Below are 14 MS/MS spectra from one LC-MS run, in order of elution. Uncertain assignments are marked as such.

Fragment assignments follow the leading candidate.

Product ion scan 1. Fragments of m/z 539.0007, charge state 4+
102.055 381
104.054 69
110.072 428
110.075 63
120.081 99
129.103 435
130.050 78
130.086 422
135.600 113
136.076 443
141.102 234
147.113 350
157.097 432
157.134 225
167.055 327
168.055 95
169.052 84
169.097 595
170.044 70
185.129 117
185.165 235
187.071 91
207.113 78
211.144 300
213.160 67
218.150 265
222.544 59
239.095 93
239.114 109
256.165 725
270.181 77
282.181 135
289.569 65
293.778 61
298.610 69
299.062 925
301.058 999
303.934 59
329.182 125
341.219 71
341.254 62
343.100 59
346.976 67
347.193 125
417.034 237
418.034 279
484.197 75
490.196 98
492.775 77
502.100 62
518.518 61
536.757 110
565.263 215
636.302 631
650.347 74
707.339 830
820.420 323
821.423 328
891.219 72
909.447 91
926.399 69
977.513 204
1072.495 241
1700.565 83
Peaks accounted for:
* 147.113 = y1 +K
* 909.447 = y8
* 536.757 = y9(2+) +Y
* 239.114 = b2 +HT
* 484.197 = b4 +MN
* 129.103 = y1-H2O
* 130.086 = y1-NH3
* 298.610 = b5-NH3(2+)
* 102.055 = imm. E
* 104.054 = imm. M
* 110.072 = imm. H
* 136.076 = imm. Y
First choice: HTMNEGEPAIYAERAGYDK at M+1, strong
From protein: Testin (Tes, Q921W7)

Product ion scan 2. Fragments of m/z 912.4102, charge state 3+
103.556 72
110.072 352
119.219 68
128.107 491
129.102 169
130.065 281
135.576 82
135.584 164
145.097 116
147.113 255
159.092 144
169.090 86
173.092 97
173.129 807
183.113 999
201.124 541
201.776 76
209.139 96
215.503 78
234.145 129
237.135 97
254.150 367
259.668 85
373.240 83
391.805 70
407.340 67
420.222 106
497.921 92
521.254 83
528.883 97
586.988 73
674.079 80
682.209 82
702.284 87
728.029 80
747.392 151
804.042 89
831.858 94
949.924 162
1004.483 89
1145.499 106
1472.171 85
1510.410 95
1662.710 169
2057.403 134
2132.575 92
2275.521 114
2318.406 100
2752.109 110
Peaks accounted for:
* 147.113 = y1 +K
* 234.145 = y2 +S
* 420.222 = y3 +W
* 747.392 = y6 +RGN
* 1004.483 = y8 +QE
* 1662.710 = y14
* 831.858 = y14(2+)
* 949.924 = y16(2+) +HV
* 201.124 = b2 +VT
* 129.102 = y1-H2O
* 183.113 = b2-H2O
* 254.150 = b3-H2O
* 173.129 = a2
* 145.097 = internal-TA-CO
* 173.092 = internal-TA
* 209.139 = internal-HV-CO
* 237.135 = internal-HV
* 110.072 = imm. H
* 159.092 = imm. W
First choice: VTASSENFHVGENDENQERGNWSK at M+1, strong
From protein: Sodium- and chloride-dependent neutral and basic amino acid transporter B(0+) (Slc6a14, Q9JMA9)

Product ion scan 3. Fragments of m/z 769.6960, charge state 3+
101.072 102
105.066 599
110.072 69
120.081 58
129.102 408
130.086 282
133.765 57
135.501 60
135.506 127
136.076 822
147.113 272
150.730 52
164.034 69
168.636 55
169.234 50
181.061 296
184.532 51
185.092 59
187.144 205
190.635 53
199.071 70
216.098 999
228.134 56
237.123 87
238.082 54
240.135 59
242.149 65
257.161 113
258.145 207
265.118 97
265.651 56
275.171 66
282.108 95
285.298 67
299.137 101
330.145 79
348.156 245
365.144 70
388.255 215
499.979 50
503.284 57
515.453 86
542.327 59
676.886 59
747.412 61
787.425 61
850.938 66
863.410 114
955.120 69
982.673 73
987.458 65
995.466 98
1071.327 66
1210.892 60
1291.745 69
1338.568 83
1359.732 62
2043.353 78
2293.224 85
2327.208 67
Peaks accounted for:
* 147.113 = y1 +K
* 275.171 = y2 +Q
* 388.255 = y3 +L
* 503.284 = y4 +D
* 747.412 = y6 +ML
* 863.410 = y13(2+)
* 995.466 = y15(2+) +TY
* 216.098 = b2 +SQ
* 129.102 = y1-H2O
* 130.086 = y1-NH3
* 257.161 = y2-H2O
* 258.145 = y2-NH3
* 199.071 = b2-NH3
* 299.137 = b3-H2O
* 237.123 = internal-TY-CO
* 242.149 = internal-LQ
* 265.118 = internal-TY
* 101.072 = imm. Q
* 110.072 = imm. H
* 136.076 = imm. Y
First choice: SQTTYYAQC(+57.02)YRHMLDLQK at M+1, strong
From protein: Endophilin-B2 (Sh3glb2, Q8R3V5)

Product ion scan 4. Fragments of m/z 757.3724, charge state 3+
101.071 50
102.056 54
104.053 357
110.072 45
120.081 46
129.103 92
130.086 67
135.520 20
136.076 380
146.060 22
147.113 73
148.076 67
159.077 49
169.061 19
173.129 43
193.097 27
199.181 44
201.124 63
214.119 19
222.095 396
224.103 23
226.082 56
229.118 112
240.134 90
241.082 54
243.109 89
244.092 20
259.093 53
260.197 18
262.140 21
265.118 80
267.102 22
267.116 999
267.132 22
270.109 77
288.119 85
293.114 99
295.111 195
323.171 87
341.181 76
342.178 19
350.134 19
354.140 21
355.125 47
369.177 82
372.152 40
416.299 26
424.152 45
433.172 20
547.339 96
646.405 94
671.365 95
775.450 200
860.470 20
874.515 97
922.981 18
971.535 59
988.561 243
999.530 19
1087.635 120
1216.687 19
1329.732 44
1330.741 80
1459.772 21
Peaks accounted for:
* 147.113 = y1 +K
* 260.197 = y2 +I
* 416.299 = y3 +R
* 547.339 = y4 +M
* 646.405 = y5 +V
* 775.450 = y6 +E
* 874.515 = y7 +V
* 988.561 = y8 +N
* 1087.635 = y9 +V
* 1329.732 = y11 +NQ
* 922.981 = y16(2+)
* 295.111 = b2 +MY
* 424.152 = b3 +E
* 129.103 = y1-H2O
* 130.086 = y1-NH3
* 971.535 = y8-NH3
* 267.116 = a2
* 159.077 = internal-GT
* 173.129 = internal-TV-CO
* 201.124 = internal-TV
* 214.119 = internal-VN
* 226.082 = internal-EN-H2O
* 229.118 = internal-VE
* 241.082 = internal-EE-H2O
* 243.109 = internal-NQ
* 244.092 = internal-EN
* 259.093 = internal-EE
* 265.118 = internal-YE-CO
* 270.109 = internal-EGT-H2O
* 288.119 = internal-EGT
* 293.114 = internal-YE
* 342.178 = internal-NQV
* 350.134 = internal-YEG
* 354.140 = internal-ENQ-H2O
* 372.152 = internal-ENQ
* 101.071 = imm. Q
* 102.056 = imm. E
* 104.053 = imm. M
* 136.076 = imm. Y
* 1330.741 = y11 isotope
First choice: MYEGTVEENQVNVEVMRIK at M+2, very strong
From protein: Desmoglein-2 (Dsg2, O55111)

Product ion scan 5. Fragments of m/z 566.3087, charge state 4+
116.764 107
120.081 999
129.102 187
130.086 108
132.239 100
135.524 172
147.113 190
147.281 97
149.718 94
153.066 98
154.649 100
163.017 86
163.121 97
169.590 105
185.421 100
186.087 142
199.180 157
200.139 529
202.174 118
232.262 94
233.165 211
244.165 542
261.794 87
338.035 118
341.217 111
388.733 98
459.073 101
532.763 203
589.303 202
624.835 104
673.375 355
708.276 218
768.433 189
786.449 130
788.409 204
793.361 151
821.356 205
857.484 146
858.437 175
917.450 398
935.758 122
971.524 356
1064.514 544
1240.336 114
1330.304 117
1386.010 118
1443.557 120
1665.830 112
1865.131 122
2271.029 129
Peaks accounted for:
* 147.113 = y1 +K
* 244.165 = y2 +P
* 673.375 = y5 +C(+57.02)RI
* 788.409 = y6 +D
* 917.450 = y7 +E
* 1064.514 = y8 +F
* 532.763 = y8(2+)
* 589.303 = y9(2+) +I
* 786.449 = b8
* 857.484 = b9 +A
* 971.524 = b10 +N
* 129.102 = y1-H2O
* 130.086 = y1-NH3
* 768.433 = b8-H2O
* 186.087 = internal-AN
* 341.217 = internal-NLI
* 120.081 = imm. F
First choice: LGIRASSTANLIFEDC(+57.02)RIPK at M+1, very strong
From protein: Short-chain specific acyl-CoA dehydrogenase, mitochondrial (Acads, Q07417)

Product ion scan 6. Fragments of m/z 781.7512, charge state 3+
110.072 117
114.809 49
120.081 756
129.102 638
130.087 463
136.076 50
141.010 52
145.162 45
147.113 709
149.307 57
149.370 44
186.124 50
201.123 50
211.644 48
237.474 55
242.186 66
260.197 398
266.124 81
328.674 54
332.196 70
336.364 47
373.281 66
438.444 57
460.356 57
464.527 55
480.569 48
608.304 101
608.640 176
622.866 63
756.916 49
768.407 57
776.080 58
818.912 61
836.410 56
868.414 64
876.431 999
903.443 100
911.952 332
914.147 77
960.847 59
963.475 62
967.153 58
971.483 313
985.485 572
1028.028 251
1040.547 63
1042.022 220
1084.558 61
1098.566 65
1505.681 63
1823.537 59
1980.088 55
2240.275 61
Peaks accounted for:
* 147.113 = y1 +K
* 260.197 = y2 +L
* 373.281 = y3 +L
* 266.124 = b2 +HQ
* 818.912 = b15(2+)
* 876.431 = b16(2+) +D
* 911.952 = b17(2+) +A
* 985.485 = b18(2+) +F
* 1042.022 = b19(2+) +L
* 1098.566 = b20(2+) +L
* 129.102 = y1-H2O
* 130.087 = y1-NH3
* 242.186 = y2-H2O
* 608.304 = b5-H2O
* 903.443 = b17-NH3(2+)
* 332.196 = internal-AFL
* 110.072 = imm. H
* 120.081 = imm. F
First choice: HQGRFQTSGPARDVVDAFLLK at M+1, strong
From protein: Cytochrome P450 2S1 (Cyp2s1, Q9DBX6)

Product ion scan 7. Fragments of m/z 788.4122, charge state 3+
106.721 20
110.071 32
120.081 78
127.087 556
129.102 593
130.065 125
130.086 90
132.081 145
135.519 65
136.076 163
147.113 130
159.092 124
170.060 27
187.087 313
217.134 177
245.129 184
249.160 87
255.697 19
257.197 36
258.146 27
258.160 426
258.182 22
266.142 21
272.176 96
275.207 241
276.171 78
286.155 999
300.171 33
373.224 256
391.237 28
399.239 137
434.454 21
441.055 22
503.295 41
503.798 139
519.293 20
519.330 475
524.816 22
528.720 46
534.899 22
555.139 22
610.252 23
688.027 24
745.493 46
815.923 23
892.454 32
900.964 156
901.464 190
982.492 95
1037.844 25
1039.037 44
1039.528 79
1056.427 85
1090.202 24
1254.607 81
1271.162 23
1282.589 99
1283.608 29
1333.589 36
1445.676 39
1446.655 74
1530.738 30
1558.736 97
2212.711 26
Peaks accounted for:
* 147.113 = y1 +K
* 275.207 = y2 +K
* 519.330 = y4 +PF
* 745.493 = y6 +LL
* 900.964 = y16(2+)
* 982.492 = y17(2+) +Y
* 1039.037 = y18(2+) +I
* 286.155 = b2 +VW
* 399.239 = b3 +I
* 1445.676 = b12
* 129.102 = y1-H2O
* 130.086 = y1-NH3
* 257.197 = y2-H2O
* 258.182 = y2-NH3
* 892.454 = y16-NH3(2+)
* 258.160 = a2
* 217.134 = internal-PF-CO
* 245.129 = internal-PF
* 272.176 = internal-WI-CO
* 276.171 = internal-FK
* 300.171 = internal-WI
* 373.224 = internal-PFK
* 120.081 = imm. F
* 136.076 = imm. Y
* 159.092 = imm. W
* 901.464 = y16(2+) isotope
First choice: VWIYPEGTRNDNGDLLPFKK at M+1, strong
From protein: 1-acyl-sn-glycerol-3-phosphate acyltransferase beta (Agpat2, Q8K3K7)

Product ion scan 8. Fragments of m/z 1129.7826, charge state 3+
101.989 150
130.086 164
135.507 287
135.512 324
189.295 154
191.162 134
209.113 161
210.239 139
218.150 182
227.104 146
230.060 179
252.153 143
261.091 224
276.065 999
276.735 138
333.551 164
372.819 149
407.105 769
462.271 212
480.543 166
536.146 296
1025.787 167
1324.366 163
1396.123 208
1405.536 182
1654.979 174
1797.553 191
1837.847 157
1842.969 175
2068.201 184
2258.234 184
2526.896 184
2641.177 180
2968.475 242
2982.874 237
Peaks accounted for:
* 218.150 = y2 +AK
* 462.271 = y4 +PF
* 276.065 = b2 +C(+57.02)D
* 407.105 = b3 +M
* 536.146 = b4 +E
* 130.086 = y1-NH3
First choice: C(+57.02)DMEVSC(+57.02)PEGYTC(+57.02)C(+57.02)RLNTGAWGC(+57.02)C(+57.02)PFAK at M+1, weak

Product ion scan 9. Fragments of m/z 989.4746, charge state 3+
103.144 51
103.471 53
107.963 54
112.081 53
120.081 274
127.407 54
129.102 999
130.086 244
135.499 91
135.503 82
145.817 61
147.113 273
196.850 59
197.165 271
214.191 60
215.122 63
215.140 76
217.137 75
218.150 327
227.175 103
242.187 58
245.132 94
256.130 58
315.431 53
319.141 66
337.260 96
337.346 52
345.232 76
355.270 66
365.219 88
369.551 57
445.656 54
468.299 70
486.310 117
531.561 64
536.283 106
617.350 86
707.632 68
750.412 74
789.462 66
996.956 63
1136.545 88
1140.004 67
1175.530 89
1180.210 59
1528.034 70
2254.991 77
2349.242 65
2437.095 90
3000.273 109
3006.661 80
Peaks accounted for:
* 147.113 = y1 +K
* 218.150 = y2 +A
* 365.219 = y3 +F
* 536.283 = y5 +GN
* 750.412 = y7 +TL
* 996.956 = y18(2+)
* 242.187 = b2 +KL
* 355.270 = b3 +L
* 486.310 = b4 +M
* 617.350 = b5 +M
* 129.102 = y1-H2O
* 130.086 = y1-NH3
* 337.260 = b3-H2O
* 468.299 = b4-H2O
* 214.191 = a2
* 319.141 = internal-GNF
* 120.081 = imm. F
First choice: KLLMMAGIDDC(+57.02)YTSARGC(+57.02)TATLGNFAK at M+1, strong

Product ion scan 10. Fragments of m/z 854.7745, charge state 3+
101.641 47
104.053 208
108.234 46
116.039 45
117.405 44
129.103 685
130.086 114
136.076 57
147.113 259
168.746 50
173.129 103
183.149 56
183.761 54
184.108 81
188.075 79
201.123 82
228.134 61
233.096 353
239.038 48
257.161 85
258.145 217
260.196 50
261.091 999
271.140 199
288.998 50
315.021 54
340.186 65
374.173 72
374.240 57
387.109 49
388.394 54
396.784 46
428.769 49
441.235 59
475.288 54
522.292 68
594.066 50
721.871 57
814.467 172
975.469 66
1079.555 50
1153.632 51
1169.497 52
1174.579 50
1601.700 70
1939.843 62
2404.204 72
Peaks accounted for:
* 147.113 = y1 +K
* 374.240 = y3 +VQ
* 475.288 = y4 +T
* 814.467 = y7 +PLE
* 261.091 = b2 +ME
* 374.173 = b3 +L
* 129.103 = y1-H2O
* 130.086 = y1-NH3
* 257.161 = y2-H2O
* 258.145 = y2-NH3
* 721.871 = b11-H2O(2+)
* 233.096 = a2
* 173.129 = internal-TV-CO
* 201.123 = internal-TV
* 228.134 = internal-VQ
* 340.186 = internal-ELP
* 441.235 = internal-TPLE
* 104.053 = imm. M
* 136.076 = imm. Y
First choice: MELPDYRQWKIEGTPLETVQK at M+1, strong
From protein: NADH dehydrogenase [ubiquinone] 1 beta subcomplex subunit 3 (Ndufb3, Q9CQZ6)

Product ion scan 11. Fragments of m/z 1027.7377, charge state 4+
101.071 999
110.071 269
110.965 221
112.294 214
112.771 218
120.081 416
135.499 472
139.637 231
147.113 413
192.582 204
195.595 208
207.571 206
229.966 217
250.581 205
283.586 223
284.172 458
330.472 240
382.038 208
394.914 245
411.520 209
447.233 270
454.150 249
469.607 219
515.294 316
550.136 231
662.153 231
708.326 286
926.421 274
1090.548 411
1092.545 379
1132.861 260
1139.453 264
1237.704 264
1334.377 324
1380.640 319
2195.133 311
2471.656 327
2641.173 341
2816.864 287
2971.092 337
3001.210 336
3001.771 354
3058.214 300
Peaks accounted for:
* 147.113 = y1 +K
* 284.172 = y2 +H
* 447.233 = y3 +Y
* 1090.548 = y9
* 926.421 = b8
* 708.326 = b13(2+)
* 1380.640 = b26(2+)
* 101.071 = imm. Q
* 110.071 = imm. H
* 120.081 = imm. F
First choice: GPQLFHMDPSGTFVQC(+57.02)DARAIGSASEGAQSSLQEVYHK at M+2, weak

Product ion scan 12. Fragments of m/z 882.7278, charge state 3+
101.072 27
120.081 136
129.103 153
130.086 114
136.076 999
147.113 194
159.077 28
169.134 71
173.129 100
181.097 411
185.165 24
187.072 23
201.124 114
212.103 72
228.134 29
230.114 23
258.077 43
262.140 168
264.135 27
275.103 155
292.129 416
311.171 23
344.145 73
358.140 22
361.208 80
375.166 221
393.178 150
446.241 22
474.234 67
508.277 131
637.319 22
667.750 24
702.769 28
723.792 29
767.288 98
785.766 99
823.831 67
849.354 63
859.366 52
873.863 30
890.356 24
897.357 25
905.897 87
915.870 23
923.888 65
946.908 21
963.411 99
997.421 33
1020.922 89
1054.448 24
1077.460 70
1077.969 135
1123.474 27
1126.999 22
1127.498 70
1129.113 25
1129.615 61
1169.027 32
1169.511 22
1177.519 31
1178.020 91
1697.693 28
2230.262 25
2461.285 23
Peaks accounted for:
* 147.113 = y1 +K
* 262.140 = y2 +D
* 361.208 = y3 +V
* 508.277 = y4 +F
* 637.319 = y5 +E
* 1697.693 = y14
* 849.354 = y14(2+)
* 905.897 = y15(2+) +I
* 963.411 = y16(2+) +D
* 1020.922 = y17(2+) +D
* 1077.460 = y18(2+) +I
* 1126.999 = y19(2+) +V
* 1177.519 = y20(2+) +T
* 292.129 = b2 +YQ
* 393.178 = b3 +T
* 129.103 = y1-H2O
* 130.086 = y1-NH3
* 275.103 = b2-NH3
* 375.166 = b3-H2O
* 474.234 = b4-H2O
* 264.135 = a2
* 173.129 = internal-TV-CO
* 201.124 = internal-TV
* 212.103 = internal-QT-H2O
* 230.114 = internal-QT
* 344.145 = internal-IDD
* 101.072 = imm. Q
* 120.081 = imm. F
* 136.076 = imm. Y
* 1077.969 = y18(2+) isotope
* 1127.498 = y19(2+) isotope
* 1178.020 = y20(2+) isotope
First choice: YQTVIDDIC(+57.02)HRMGC(+57.02)GMAEFVDK at M+1, very strong
From protein: Squalene synthase (Fdft1, P53798)

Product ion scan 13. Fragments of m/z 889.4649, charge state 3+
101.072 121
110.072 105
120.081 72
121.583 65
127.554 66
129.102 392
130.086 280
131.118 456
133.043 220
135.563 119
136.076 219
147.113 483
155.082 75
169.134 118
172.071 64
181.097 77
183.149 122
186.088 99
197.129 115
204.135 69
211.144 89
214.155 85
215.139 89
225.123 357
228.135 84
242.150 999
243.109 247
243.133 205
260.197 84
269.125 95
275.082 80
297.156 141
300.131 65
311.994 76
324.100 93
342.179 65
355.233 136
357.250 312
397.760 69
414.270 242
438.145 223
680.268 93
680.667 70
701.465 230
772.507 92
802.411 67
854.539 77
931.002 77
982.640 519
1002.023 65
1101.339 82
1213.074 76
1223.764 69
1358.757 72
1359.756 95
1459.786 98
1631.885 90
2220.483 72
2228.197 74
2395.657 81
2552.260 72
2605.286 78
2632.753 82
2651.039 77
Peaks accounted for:
* 147.113 = y1 +K
* 701.465 = y6
* 772.507 = y7 +A
* 982.640 = y9 +PL
* 1358.757 = y12 +SC(+57.02)E
* 1459.786 = y13 +T
* 1631.885 = y15 +TA
* 2552.260 = y22
* 242.150 = b2 +LQ
* 355.233 = b3 +L
* 129.102 = y1-H2O
* 130.086 = y1-NH3
* 225.123 = b2-NH3
* 214.155 = a2
* 438.145 = internal-YC(+57.02)N
* 101.072 = imm. Q
* 133.043 = imm. C(cam)
* 136.076 = imm. Y
* 1359.756 = y12 isotope
First choice: LQLEYC(+57.02)NLTATSC(+57.02)EPLASVLRVK at M+1, strong
From protein: Ribonuclease inhibitor (Rnh1, Q91VI7)

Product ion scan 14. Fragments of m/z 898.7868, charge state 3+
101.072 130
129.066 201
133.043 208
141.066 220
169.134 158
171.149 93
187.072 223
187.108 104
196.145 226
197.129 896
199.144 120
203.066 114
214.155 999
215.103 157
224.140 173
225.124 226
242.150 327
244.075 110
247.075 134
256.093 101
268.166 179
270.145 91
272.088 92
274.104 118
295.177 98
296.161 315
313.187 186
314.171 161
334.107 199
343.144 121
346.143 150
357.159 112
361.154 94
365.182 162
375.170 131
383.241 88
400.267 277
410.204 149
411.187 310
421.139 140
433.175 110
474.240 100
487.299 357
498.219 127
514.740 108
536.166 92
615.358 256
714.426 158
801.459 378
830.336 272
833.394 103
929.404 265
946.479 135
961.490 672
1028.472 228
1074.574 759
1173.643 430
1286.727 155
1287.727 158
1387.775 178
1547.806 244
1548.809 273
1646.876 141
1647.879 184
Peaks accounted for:
* 400.267 = y3 +PRK
* 487.299 = y4 +S
* 615.358 = y5 +Q
* 714.426 = y6 +V
* 801.459 = y7 +S
* 961.490 = y8 +C(+57.02)
* 1074.574 = y9 +L
* 1173.643 = y10 +V
* 1286.727 = y11 +L
* 1387.775 = y12 +T
* 1547.806 = y13 +C(+57.02)
* 1646.876 = y14 +V
* 242.150 = b2 +QL
* 313.187 = b3 +A
* 383.241 = y3-NH3
* 224.140 = b2-H2O
* 225.124 = b2-NH3
* 295.177 = b3-H2O
* 296.161 = b3-NH3
* 410.204 = b4-H2O
* 411.187 = b4-NH3
* 498.219 = b5-NH3
* 830.336 = b8-H2O
* 929.404 = b9-H2O
* 1028.472 = b10-H2O
* 101.072 = a1
* 214.155 = a2
* 171.149 = internal-VV-CO
* 187.072 = internal-AD
* 187.108 = internal-SV
* 199.144 = internal-VV
* 203.066 = internal-DS
* 215.103 = internal-DV
* 247.075 = internal-MD
* 256.093 = internal-ADS-H2O
* 274.104 = internal-ADS
* 314.171 = internal-DVV
* 334.107 = internal-SMD
* 343.144 = internal-VC(+57.02)T-H2O
* 346.143 = internal-MDV
* 357.159 = internal-C(+57.02)TL-H2O
* 361.154 = internal-VC(+57.02)T
* 375.170 = internal-C(+57.02)TL
* 421.139 = internal-DSSM
* 433.175 = internal-SMDV
* 474.240 = internal-VC(+57.02)TL
* 133.043 = imm. C(cam)
* 1287.727 = y11 isotope
* 1548.809 = y13 isotope
* 1647.879 = y14 isotope
First choice: QLADSSMDVVVC(+57.02)TLVLC(+57.02)SVQSPRK at M+2, very strong
From protein: Thiol S-methyltransferase TMT1B (Tmt1b, Q9DD20)

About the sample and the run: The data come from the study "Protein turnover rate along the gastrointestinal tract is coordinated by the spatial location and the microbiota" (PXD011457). The sample was taken from Mus musculus. Conditions of this sample: fraction: SAX fraction pH 3. Peptides were generated by digestion with trypsin. Acquired with HCD fragmentation.